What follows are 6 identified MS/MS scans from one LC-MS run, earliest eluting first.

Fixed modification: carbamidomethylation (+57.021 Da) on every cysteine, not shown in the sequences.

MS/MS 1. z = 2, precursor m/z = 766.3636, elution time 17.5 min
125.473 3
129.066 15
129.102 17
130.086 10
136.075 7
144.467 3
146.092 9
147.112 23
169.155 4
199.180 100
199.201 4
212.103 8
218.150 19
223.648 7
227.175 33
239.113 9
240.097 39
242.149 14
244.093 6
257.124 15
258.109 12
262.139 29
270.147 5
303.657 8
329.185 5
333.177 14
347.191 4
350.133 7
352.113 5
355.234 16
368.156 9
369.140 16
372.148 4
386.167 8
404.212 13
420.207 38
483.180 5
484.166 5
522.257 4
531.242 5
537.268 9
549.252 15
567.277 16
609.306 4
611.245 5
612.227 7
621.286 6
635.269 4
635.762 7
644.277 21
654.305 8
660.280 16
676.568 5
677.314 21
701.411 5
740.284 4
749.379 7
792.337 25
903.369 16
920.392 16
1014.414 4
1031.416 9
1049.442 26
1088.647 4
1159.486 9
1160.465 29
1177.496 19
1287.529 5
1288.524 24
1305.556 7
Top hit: IIQQEQDQESADK
Confidence: secure
Residues the ladder does not order: none
Annotated peaks: 147.112 is y1 | 262.139 is y2 | 333.177 is y3 | 420.207 is y4 | 549.252 is y5 | 677.314 is y6 | 792.337 is y7 | 920.392 is y8 | 1049.442 is y9 | 1177.496 is y10 | 1305.556 is y11 | 227.175 is b2 | 355.234 is b3 | 129.102 is y1-H2O | 130.086 is y1-NH3 | 531.242 is y5-H2O | 660.280 is y6-NH3 | 903.369 is y8-NH3 | 1031.416 is y9-H2O | 1159.486 is y10-H2O | 1160.465 is y10-NH3 | 1287.529 is y11-H2O | 1288.524 is y11-NH3 | 644.277 is y11-H2O²⁺ | 199.180 is a2 | 240.097 is internal QE-H2O | 242.149 is internal IQ | 244.093 is internal QD | 257.124 is internal QQ | 258.109 is internal QE | 368.156 is internal QQE-H2O | 372.148 is internal QDQ | 386.167 is internal QQE

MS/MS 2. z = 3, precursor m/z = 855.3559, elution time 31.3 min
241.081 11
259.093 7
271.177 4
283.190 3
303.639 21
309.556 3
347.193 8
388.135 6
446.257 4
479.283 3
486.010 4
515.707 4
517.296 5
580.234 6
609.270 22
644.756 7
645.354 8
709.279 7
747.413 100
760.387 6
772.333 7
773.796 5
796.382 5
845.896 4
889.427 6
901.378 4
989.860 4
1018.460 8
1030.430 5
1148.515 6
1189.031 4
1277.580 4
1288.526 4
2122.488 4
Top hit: GREEHYEEEEEEEEDGAAVAEK
Confidence: secure
Residues the ladder does not order: G1-H5, G16-A17, A20-K22
Annotated peaks: 347.193 is y3 | 446.257 is y4 | 517.296 is y5 | 645.354 is y7 | 760.387 is y8 | 889.427 is y9 | 1018.460 is y10 | 609.270 is b5 | 772.333 is b6 | 901.378 is b7 | 1030.430 is b8 | 515.707 is b8²⁺ | 580.234 is b9²⁺ | 1288.526 is b10 | 644.756 is b10²⁺ | 709.279 is b11²⁺ | 773.796 is b12²⁺ | 388.135 is internal EEE

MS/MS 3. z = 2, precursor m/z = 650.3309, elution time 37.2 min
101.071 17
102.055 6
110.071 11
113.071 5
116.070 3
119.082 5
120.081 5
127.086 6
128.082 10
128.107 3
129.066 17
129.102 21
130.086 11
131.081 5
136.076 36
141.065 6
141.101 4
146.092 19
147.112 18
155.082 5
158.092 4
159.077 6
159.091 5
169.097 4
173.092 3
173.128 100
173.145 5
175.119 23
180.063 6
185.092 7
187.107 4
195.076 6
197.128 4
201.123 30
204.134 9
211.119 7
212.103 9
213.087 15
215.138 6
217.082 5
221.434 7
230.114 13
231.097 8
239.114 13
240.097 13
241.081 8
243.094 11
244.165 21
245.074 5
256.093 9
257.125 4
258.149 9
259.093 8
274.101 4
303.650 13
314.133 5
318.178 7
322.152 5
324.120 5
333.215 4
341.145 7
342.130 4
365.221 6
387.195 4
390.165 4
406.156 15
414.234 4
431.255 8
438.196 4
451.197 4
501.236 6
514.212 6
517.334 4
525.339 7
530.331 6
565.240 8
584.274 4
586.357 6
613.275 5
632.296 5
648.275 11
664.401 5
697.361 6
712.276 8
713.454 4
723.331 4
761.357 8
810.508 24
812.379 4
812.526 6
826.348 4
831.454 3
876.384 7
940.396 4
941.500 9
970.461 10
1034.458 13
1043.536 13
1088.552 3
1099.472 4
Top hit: QQPDTEAVLNGK
Confidence: probable
Residues the ladder does not order: P3-D4, T5-A7
Annotated peaks: 147.112 is y1 | 204.134 is y2 | 318.178 is y3 | 431.255 is y4 | 530.331 is y5 | 831.454 is y8 | 1043.536 is y10 | 257.125 is b2 | 129.102 is y1-H2O | 130.086 is y1-NH3 | 187.107 is y2-NH3 | 414.234 is y4-NH3 | 239.114 is b2-H2O | 240.097 is b2-NH3 | 451.197 is b4-H2O | 101.071 is a1 | 102.055 is imm. E

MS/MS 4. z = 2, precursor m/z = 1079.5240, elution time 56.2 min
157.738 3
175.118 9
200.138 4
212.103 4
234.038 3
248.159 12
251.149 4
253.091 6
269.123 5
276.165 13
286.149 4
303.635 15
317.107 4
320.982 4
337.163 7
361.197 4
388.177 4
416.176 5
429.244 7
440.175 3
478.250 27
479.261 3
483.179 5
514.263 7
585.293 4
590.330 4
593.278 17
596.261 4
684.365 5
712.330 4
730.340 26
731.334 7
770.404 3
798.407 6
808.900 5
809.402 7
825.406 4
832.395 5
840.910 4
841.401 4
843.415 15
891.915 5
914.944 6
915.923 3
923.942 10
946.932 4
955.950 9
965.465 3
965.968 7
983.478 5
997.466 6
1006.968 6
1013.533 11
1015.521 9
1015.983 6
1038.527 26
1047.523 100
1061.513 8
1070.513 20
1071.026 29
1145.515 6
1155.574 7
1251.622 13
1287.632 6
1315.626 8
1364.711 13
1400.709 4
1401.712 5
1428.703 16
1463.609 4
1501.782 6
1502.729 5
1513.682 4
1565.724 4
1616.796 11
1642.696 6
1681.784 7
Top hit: ERVEAVNM[Oxidation]AEGIIHDTETK
Confidence: secure
Residues the ladder does not order: E1-R2, V3-E4, M8-E10, G11-I12, T16-E17, T18-K19
Annotated peaks: 248.159 is y2 | 478.250 is y4 | 593.278 is y5 | 730.340 is y6 | 843.415 is y7 | 1013.533 is y9 | 286.149 is b2 | 514.263 is b4 | 585.293 is b5 | 684.365 is b6 | 798.407 is b7 | 1145.515 is b10 | 1315.626 is b12 | 1428.703 is b13 | 840.910 is b15²⁺ | 955.950 is b17²⁺ | 712.330 is y6-H2O | 825.406 is y7-H2O | 269.123 is b2-NH3 | 1251.622 is b12-CH4SO | 1364.711 is b13-CH4SO | 1616.796 is b15-CH4SO | 832.395 is b15-NH3²⁺ | 946.932 is b17-H2O²⁺ | 997.466 is b18-H2O²⁺ | 1287.632 is a12 | 1400.709 is a13 | 1047.523 is precursor-CH4SO²⁺ | 1070.513 is precursor-H2O²⁺ | 1071.026 is precursor-NH3²⁺ | 479.261 is internal IIHD | 483.179 is internal HDTE | 1401.712 is a13 M+1

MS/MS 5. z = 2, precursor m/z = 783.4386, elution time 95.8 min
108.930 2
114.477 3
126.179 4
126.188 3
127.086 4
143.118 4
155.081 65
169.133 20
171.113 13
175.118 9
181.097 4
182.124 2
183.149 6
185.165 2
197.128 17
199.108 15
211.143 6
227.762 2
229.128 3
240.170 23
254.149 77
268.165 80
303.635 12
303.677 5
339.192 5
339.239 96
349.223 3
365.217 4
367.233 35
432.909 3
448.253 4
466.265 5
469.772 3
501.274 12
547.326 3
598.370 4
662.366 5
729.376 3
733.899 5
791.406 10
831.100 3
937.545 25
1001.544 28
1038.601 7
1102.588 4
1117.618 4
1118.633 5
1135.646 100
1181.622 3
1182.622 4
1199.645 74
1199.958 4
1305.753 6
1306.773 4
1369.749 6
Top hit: VPGLPTPIENM[Oxidation]ILR
Confidence: secure
Residues the ladder does not order: P7-I8, N10-L13
Annotated peaks: 175.118 is y1 | 662.366 is y5 | 791.406 is y6 | 1001.544 is y8 | 501.274 is y8²⁺ | 1102.588 is y9 | 1199.645 is y10 | 1369.749 is y12 | 733.899 is y13²⁺ | 197.128 is b2 | 254.149 is b3 | 367.233 is b4 | 937.545 is y8-CH4SO | 1135.646 is y10-CH4SO | 1181.622 is y10-H2O | 1182.622 is y10-NH3 | 1305.753 is y12-CH4SO | 349.223 is b4-H2O | 547.326 is b6-H2O | 169.133 is a2 | 339.239 is a4 | 268.165 is internal PGL | 365.217 is internal PGLP | 466.265 is internal PGLPT

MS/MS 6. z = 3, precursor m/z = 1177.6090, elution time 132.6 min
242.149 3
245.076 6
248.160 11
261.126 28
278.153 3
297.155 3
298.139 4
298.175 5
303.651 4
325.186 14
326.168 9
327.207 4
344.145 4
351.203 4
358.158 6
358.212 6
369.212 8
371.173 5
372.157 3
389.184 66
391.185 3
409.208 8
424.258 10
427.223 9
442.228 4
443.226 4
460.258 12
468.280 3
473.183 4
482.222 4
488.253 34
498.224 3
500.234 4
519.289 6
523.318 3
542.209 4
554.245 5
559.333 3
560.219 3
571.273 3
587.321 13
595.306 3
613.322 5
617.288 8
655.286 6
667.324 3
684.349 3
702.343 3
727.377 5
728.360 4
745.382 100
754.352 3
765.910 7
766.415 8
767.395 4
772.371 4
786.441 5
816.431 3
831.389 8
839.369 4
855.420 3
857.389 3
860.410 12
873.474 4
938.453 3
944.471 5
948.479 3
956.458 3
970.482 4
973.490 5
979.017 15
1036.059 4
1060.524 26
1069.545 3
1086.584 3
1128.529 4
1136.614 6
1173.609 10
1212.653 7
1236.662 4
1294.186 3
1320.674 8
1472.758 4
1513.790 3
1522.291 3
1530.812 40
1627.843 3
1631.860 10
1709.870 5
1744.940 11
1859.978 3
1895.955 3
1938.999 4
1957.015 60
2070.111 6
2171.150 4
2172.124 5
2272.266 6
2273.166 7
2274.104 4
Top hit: M[Oxidation]IQVVDEIDSITTLPDLTPLFISIDPERDTK
Confidence: secure
Residues the ladder does not order: M1-I2, S10-I11, P19-L20, P26-E27, R28-D29, T30-K31
Annotated peaks: 248.160 is y2 | 519.289 is y4 | 745.382 is y6 | 860.410 is y7 | 973.490 is y8 | 1060.524 is y9 | 1173.609 is y10 | 1320.674 is y11 | 1530.812 is y13 | 765.910 is y13²⁺ | 1631.860 is y14 | 816.431 is y14²⁺ | 1744.940 is y15 | 1859.978 is y16 | 1957.015 is y17 | 979.017 is y17²⁺ | 2070.111 is y18 | 2171.150 is y19 | 1136.614 is y20²⁺ | 1236.662 is y22²⁺ | 1294.186 is y23²⁺ | 1472.758 is y26²⁺ | 1522.291 is y27²⁺ | 261.126 is b2 | 389.184 is b3 | 488.253 is b4 | 587.321 is b5 | 702.343 is b6 | 831.389 is b7 | 944.471 is b8 | 727.377 is y6-H2O | 728.360 is y6-NH3 | 956.458 is y8-NH3 | 1513.790 is y13-NH3 | 1938.999 is y17-H2O | 325.186 is b3-CH4SO | 371.173 is b3-H2O | 372.157 is b3-NH3 | 424.258 is b4-CH4SO | 767.395 is b7-CH4SO | 1128.529 is b10-H2O | 460.258 is a4 | 242.149 is internal IQ | 245.076 is internal DE | 326.168 is internal LPD | 344.145 is internal VDE | 358.158 is internal DEI | 358.212 is internal PLF | 442.228 is internal QVVD | 473.183 is internal DEID | 766.415 is y13²⁺ M+1

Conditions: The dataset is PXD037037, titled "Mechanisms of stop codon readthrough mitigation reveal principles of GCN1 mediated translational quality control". Species in the dataset: Caenorhabditis elegans and Homo sapiens. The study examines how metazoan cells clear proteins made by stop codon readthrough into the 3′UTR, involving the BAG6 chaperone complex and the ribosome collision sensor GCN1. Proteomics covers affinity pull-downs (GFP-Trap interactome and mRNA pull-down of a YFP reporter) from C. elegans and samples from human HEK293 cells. Enzyme used for proteolysis: trypsin. Instrument: Q Exactive HF, HCD.